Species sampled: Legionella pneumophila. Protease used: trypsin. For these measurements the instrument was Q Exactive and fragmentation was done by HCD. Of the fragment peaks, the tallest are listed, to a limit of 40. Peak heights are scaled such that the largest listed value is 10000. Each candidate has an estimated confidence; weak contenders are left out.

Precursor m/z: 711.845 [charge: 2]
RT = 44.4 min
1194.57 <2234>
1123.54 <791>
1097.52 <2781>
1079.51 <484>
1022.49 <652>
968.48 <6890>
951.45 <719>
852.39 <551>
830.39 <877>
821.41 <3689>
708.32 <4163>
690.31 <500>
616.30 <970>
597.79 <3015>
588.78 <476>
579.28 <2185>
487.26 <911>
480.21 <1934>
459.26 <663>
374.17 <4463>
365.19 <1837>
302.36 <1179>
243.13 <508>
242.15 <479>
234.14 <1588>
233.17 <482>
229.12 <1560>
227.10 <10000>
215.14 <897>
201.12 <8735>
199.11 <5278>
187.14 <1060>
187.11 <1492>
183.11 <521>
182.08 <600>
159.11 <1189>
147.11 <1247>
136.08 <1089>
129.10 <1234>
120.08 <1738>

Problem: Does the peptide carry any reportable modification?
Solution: No modification to report.

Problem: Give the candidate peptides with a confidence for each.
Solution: DLPEFIEVDMSK (99%)

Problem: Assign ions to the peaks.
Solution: 227.10 -> int PE | 201.12 -> a2 | 968.48 -> y8 | 199.11 -> int PE-CO | 374.17 -> int PEF | 708.32 -> y6 | 821.41 -> y7 | 597.79 -> y10^2 | 1097.52 -> y9 | 1194.57 -> y10 | 579.28 -> y5 | 480.21 -> y4 | 365.19 -> y3 | 120.08 -> imm F | 234.14 -> y2 | 229.12 -> b2 | 147.11 -> y1 | 129.10 -> y1-H2O | 616.30 -> int PEFIE | 487.26 -> int LPEF | 215.14 -> int IE-CO | 951.45 -> y8-NH3 | 243.13 -> int IE | 690.31 -> y6-H2O | 1079.51 -> y9-H2O | 588.78 -> y10-H2O^2

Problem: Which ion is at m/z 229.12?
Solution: m/z 229.12, ion b2, the first 2 residues (DL), charge 1+.

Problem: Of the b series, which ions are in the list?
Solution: b2.

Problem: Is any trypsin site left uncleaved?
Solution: Zero missed sites.